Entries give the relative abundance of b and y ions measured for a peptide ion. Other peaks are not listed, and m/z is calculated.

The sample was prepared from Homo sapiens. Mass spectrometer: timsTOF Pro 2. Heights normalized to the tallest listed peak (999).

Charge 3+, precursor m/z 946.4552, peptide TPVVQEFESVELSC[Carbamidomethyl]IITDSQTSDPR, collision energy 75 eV
175.1190 97 y1+
199.1077 97 b2+
272.1717 999 y2+
298.1761 479 b3+
387.1987 26 y3+
397.2445 91 b4+
453.2016 73 y8++
474.2307 74 y4+
525.3031 178 b5+
560.2675 60 y10++
575.2784 64 y5+
654.3457 77 b6+
703.3369 55 y6+
740.3408 24 y13++
790.3690 124 y7+
801.4141 99 b7+
861.4042 32 y15++
905.3959 83 y8+
930.4567 50 b8+
1006.4436 191 y9+
1017.4888 50 b9+
1116.5571 70 b10+
1119.5277 164 y10+
1232.6117 97 y11+
1245.5997 98 b11+
1358.6838 62 b12+
1392.6423 51 y12+
1445.7158 44 b13+
1479.6744 59 y13+
1592.7584 34 y14+
1718.8306 41 b15+

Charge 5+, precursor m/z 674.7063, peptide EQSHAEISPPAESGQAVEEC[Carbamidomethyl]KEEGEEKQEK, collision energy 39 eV
147.1128 999 y1+
276.1554 307 y2+
404.2140 278 y3+
482.1994 403 b4+
490.2276 517 b9++
532.3090 358 y4+
553.2365 301 b5+
661.3515 238 y5+
682.2791 307 b6+
795.3632 324 b7+
847.4156 324 y7+
882.3952 477 b8+

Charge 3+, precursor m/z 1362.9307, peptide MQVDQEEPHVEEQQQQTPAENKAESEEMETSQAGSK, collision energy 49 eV
474.2017 574 b4+
577.2940 861 y6+
678.3417 781 y7+
731.3029 896 b6+
860.3455 379 b7+
863.3834 712 y16++
963.4233 930 y18++
1011.9496 597 y19++
1067.4674 344 y10+
1094.4572 517 b9+
1190.5321 941 y22++
1238.5377 597 b21++
1283.5420 149 y12+
1338.1038 953 b23++
1402.6250 436 b24++
1412.5846 528 y13+
1483.6217 253 y14+
1497.1675 712 y27++
1565.6969 700 y28++
1611.7167 643 y15+
1614.2233 999 y29++
1678.7446 528 y30++
1705.2252 310 b29++
1707.7279 425 b14+
1725.7596 103 y16+
1799.2650 804 b31++
1835.7865 207 b15+
1854.8021 126 y17+
1864.8086 287 y33++
1898.8129 539 b33++
1963.8451 207 b16+

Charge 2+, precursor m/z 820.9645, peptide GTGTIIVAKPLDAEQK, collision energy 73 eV
275.1714 578 y2+
317.1456 915 b4+
430.2296 842 b5+
475.2511 229 y4+
590.2780 457 y5+
642.3821 590 b7+
800.4149 795 y7+
841.5142 397 b9+
928.5098 457 y8+
999.5469 409 y9+
1098.6154 470 y10+
1211.6995 999 y11+
1324.7834 590 y12+

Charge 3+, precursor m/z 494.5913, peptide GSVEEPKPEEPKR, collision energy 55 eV
175.1190 153 y1+
303.2139 110 y2+
378.2060 129 y6++
400.2667 675 y3+
442.2534 141 y7++
477.2324 112 b9++
529.3093 265 y4+
658.3519 290 y5+
755.4046 999 y6+
883.4996 146 y7+
980.5524 329 y8+
1109.5950 85 y9+
1238.6376 42 y10+

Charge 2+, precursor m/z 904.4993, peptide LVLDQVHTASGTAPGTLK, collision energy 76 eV
213.1598 999 b2+
515.3188 413 y5+
586.3559 573 y6+
668.3978 266 b6+
744.4250 519 y8+
831.4570 613 y9+
902.4942 440 y10+
906.5043 879 b8+
1003.5419 519 y11+
1140.6007 333 y12+
1222.6426 400 b12+
1239.6692 320 y13+

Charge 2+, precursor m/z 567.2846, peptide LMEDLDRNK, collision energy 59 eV
245.1318 234 b2+
261.1557 265 y2+
374.1744 96 b3+
417.2568 329 y3+
532.2838 172 y4+
645.3679 509 y5+
760.3948 473 y6+
873.4135 132 b7+
889.4374 999 y7+
987.4564 70 b8+
1020.4778 115 y8+

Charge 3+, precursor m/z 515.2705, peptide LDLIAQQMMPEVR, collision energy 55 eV
175.1190 834 y1+
229.1183 649 b2+
274.1874 865 y2+
342.2024 762 b3+
403.2299 659 y3+
500.2827 999 y4+
526.3235 124 b5+
631.3232 463 y5+
762.3637 484 y6+
890.4222 340 y7+
1018.4808 474 y8+

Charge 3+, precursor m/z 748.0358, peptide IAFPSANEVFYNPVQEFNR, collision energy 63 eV
283.1401 270 y4++
289.1619 411 y2+
429.2496 764 b4+
565.2729 435 y4+
587.3188 435 b6+
693.3315 999 y5+
792.3999 752 y6+
828.3943 470 y13++
830.4043 635 b8+
889.4526 623 y7+
929.4727 552 b9+
1003.4955 482 y8+
1076.5411 270 b10+
1313.6273 259 y10+
1353.6473 599 b12+

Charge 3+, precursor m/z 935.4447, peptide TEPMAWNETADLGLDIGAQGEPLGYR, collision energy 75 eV
175.1190 122 y1+
231.0975 112 b2+
303.1739 138 y5++
328.1503 128 b3+
338.1823 266 y2+
395.2037 147 y3+
396.2060 73 y7++
459.1908 113 b4+
495.7538 197 y9++
508.2878 269 y4+
524.2645 108 y10++
530.2279 230 b5+
580.8066 124 y11++
605.3406 999 y5+
716.3073 216 b6+
723.3728 69 y14++
734.3832 266 y6+
791.4046 625 y7+
830.3502 76 b7+
837.4283 113 y16++
919.4632 308 y8+
923.4707 96 y18++
959.3928 94 b8+
990.5003 260 y9+
1047.5217 537 y10+
1060.4404 64 b9+
1131.4775 140 b10+
1160.6058 122 y11+
1246.5045 76 b11+
1275.6328 174 y12+
1287.6183 115 y24++
1359.5885 19 b12+
1388.7168 18 y13+
1416.6100 62 b13+
1445.7383 71 y14+
1529.6941 71 b14+
1644.7211 87 b15+
1744.8865 74 y17+
1757.8051 71 b16+

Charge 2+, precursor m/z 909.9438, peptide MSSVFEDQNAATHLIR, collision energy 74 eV
175.1190 230 y1+
219.0798 230 b2+
288.2030 206 y2+
306.1118 350 b3+
401.2871 390 y3+
405.1802 177 b4+
538.3460 999 y4+
552.2487 115 b5+
639.3937 399 y5+
681.2913 263 b6+
710.4308 321 y6+
781.4679 370 y7+
796.3182 210 b7+
895.5108 909 y8+
924.3768 173 b8+
1023.5694 350 y9+
1038.4197 152 b9+
1109.4568 304 b10+
1138.5963 506 y10+
1267.6389 452 y11+
1281.5416 82 b12+
1414.7074 798 y12+
1418.6005 169 b13+
1513.7758 45 y13+
1531.6846 103 b14+
1600.8077 107 y14+
1644.7687 173 b15+